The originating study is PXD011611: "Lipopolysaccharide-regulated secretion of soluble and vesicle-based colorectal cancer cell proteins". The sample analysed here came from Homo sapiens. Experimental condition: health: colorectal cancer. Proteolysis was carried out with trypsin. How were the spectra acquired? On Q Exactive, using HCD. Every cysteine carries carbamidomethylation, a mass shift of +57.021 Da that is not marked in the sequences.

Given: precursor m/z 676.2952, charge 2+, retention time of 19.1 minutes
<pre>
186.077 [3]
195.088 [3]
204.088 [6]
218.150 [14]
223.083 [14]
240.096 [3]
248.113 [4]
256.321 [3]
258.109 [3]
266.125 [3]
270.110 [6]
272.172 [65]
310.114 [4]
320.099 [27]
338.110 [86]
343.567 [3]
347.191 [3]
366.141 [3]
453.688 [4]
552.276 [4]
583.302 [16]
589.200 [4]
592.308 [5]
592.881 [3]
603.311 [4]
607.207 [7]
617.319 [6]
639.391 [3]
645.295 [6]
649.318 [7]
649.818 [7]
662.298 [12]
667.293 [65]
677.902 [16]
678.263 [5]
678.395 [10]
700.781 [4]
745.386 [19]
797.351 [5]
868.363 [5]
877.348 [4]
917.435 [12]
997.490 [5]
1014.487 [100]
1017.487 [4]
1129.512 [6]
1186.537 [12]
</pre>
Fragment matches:
y2 +AK: 218.15
y3 +E: 347.19
y5 +QQ: 603.31
y7 +AA: 745.39
y9 +GD: 917.44
y10 +P: 1014.49
y11 +D: 1129.51
y12 +G: 1186.54
b2 +(+27.99)-HG: 223.08
b3 +D: 338.11
b6 +PGD: 607.21
b9 +AAQ: 877.35
b3-H2O: 320.10
b6-H2O: 589.20
b8-H2O^2: 366.14
a2: 195.09
a3: 310.11
prec-H2O^2: 667.29
int. QE-H2O: 240.10
int. QE: 258.11
int. GDP: 270.11
Putative peptide: (+27.99)-HGDPGDAAQQEAK [fairly confident, 90%]
Elemental formula: C54H82N18O23
Precursor error: -3.1 ppm
Bond coverage: 9 of 12
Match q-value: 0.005
From protein: Programmed cell death protein 5 (PDCD5, O14737)
Location: 21-33
Precursor neutral mass: 1350.576 Da